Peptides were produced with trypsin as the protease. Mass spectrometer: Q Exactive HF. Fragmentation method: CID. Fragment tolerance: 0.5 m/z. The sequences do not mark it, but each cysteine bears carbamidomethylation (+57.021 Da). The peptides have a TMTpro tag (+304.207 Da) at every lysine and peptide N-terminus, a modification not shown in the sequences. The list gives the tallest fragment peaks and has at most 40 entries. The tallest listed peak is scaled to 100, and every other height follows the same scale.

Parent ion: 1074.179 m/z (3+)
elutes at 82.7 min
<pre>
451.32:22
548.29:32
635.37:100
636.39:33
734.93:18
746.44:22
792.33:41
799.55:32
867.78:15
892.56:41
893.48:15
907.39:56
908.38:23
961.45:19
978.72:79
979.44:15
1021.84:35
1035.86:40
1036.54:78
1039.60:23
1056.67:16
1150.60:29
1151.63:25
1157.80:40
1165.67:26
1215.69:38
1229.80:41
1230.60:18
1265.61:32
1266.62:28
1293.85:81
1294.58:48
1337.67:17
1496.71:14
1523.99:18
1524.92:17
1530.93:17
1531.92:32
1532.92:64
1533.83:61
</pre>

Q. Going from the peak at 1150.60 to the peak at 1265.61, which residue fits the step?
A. The distance between the peaks is 115.01, which fits the residue mass of aspartate (D), 115.03.

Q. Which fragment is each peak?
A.
- y1, 451.32
- b3, 548.29
- y3, 635.37
- y3 iso1, 636.39
- b8++, 734.93
- y4-NH3, 746.44
- b5, 792.33
- b9++, 799.55
- y5 or b10++, 892.56
- b6, 907.39
- b6 iso1, 908.38
- b12++, 978.72
- b13++, 1035.86
- y7, 1150.60
- y7 iso1, 1151.63
- y14++, 1157.80
- b16++, 1229.80
- y8, 1265.61
- y8 iso1, 1266.62
- b17++, 1293.85

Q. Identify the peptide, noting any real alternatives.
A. GADEDDEKEWGDDEEEQPSK
Chance of being right: 99%
Other contenders: none

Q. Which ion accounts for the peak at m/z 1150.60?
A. The peak at m/z 1150.60 comes from y7, that is, the last 7 residues (EEEQPSK), charge 1+.

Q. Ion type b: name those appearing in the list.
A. b3, b5, b6, b8, b9, b12, b13, b16 and b17.

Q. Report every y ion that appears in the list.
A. y1, y3, y7, y8 and y14.